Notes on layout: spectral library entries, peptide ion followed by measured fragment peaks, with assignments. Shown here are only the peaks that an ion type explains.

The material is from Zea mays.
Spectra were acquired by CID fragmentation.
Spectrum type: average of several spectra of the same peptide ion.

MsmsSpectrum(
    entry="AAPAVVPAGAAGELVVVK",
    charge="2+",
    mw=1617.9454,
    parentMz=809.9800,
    ions=[(311.165, 147, "b4"), (339.198, 55, "internal APAV"), (382.239, 128, "a5"), (410.234, 502, "b5"), (464.281, 54, "internal PAVVP"), (481.308, 93, "a6"), (509.300, 321, "b6"), (555.821, 135, "y12++"), (557.394, 28, "y5"), (686.435, 57, "y6"), (738.934, 240, "y16++"), (743.459, 58, "y7"), (744.453, 45, "y7 isotope"), (814.497, 65, "y8"), (885.528, 41, "y9"), (942.551, 113, "y10"), (1013.586, 77, "y11"), (1110.639, 999, "y12"), (1209.707, 156, "y13")]
)
Posterior probability: 0.99

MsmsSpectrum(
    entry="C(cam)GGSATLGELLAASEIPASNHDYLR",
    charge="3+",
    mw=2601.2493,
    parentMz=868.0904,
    ions=[(362.106, 166, "b4"), (415.133, 166, "b5-H2O"), (433.143, 201, "b5"), (516.179, 204, "b6-H2O"), (534.189, 214, "b6"), (536.754, 494, "y9++"), (593.294, 141, "y10++"), (619.277, 113, "a7"), (629.262, 315, "b7-H2O"), (647.273, 313, "b7"), (701.329, 185, "y12++"), (704.292, 109, "b8"), (736.849, 171, "y13++"), (772.369, 257, "y14++"), (828.908, 213, "y15++"), (833.334, 209, "b9"), (862.075, 243, "prec-H2O+++"), (885.452, 188, "y16++"), (904.415, 104, "y7"), (946.418, 226, "b10"), (949.971, 125, "y17++"), (975.452, 95, "y8"), (978.480, 675, "y18++"), (1035.023, 288, "y19++"), (1059.501, 148, "b11"), (1072.503, 999, "y9"), (1085.546, 309, "y20++"), (1121.065, 169, "y21++"), (1130.536, 104, "b12"), (1185.585, 124, "y10"), (1193.091, 92, "y23++")]
)
Posterior probability: 0.99

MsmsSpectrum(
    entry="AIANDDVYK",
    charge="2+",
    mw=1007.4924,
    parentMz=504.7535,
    ions=[(292.159, 10, "y2-H2O"), (301.108, 15, "internal AND"), (310.171, 78, "y2"), (330.123, 11, "internal DDV"), (345.096, 32, "internal NDD"), (409.240, 32, "y3"), (416.134, 120, "internal ANDD"), (444.166, 28, "internal NDDV"), (524.264, 49, "y4"), (639.289, 73, "y5"), (736.302, 32, "y6-NH3"), (753.331, 191, "y6"), (806.358, 16, "y7-H2O"), (807.343, 37, "y7-NH3"), (824.368, 999, "y7"), (937.450, 31, "y8")]
)
Posterior probability: 0.99

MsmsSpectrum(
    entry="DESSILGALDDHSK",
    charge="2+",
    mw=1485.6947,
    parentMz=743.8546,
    ions=[(245.073, 115, "b2"), (314.093, 56, "b3-H2O"), (332.106, 79, "b3"), (371.199, 57, "y3"), (401.123, 294, "b4-H2O"), (419.134, 133, "b4"), (478.237, 46, "y9++"), (486.215, 123, "y4"), (504.222, 65, "a5"), (514.207, 359, "b5-H2O"), (532.218, 149, "b5"), (578.294, 36, "y11++"), (601.251, 177, "y5"), (621.813, 131, "y12++"), (627.284, 90, "b12++"), (645.298, 132, "b6"), (686.322, 57, "y13++"), (714.331, 130, "y6"), (734.827, 98, "prec-H2O++"), (785.367, 176, "y7"), (842.385, 999, "y8"), (955.470, 600, "y9"), (1068.558, 92, "y10"), (1155.590, 95, "y11")]
)
Posterior probability: 0.99

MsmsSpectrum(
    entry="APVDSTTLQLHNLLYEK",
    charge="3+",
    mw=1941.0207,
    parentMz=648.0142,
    ions=[(439.211, 158, "y3"), (552.292, 85, "y4"), (624.327, 999, "y16+++"), (642.331, 78, "prec-NH3+++"), (665.378, 75, "y5"), (686.375, 99, "y11++"), (736.899, 181, "y12++"), (779.416, 126, "y6"), (780.420, 295, "y13++"), (837.926, 696, "y14++"), (887.460, 512, "y15++"), (916.478, 254, "y7"), (1029.549, 110, "y8"), (1157.618, 97, "y9")]
)
Posterior probability: 0.99

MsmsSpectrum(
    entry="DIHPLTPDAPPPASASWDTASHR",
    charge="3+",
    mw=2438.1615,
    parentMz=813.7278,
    ions=[(366.179, 185, "b3"), (385.165, 349, "internal TPDA"), (399.194, 214, "y3"), (470.246, 249, "y4"), (529.253, 283, "b10++"), (571.297, 212, "y5"), (643.279, 450, "y12++"), (677.349, 536, "b6"), (686.321, 121, "y6"), (696.343, 198, "b14-H2O++"), (737.680, 179, "y21+++"), (740.342, 397, "y14++"), (775.854, 310, "y15++"), (889.437, 172, "b8"), (932.461, 129, "y18++"), (941.429, 214, "y8-H2O"), (959.428, 414, "y8"), (960.471, 999, "b9"), (1037.477, 150, "y20++"), (1117.498, 208, "y10"), (1285.577, 196, "y12")]
)
Posterior probability: 0.99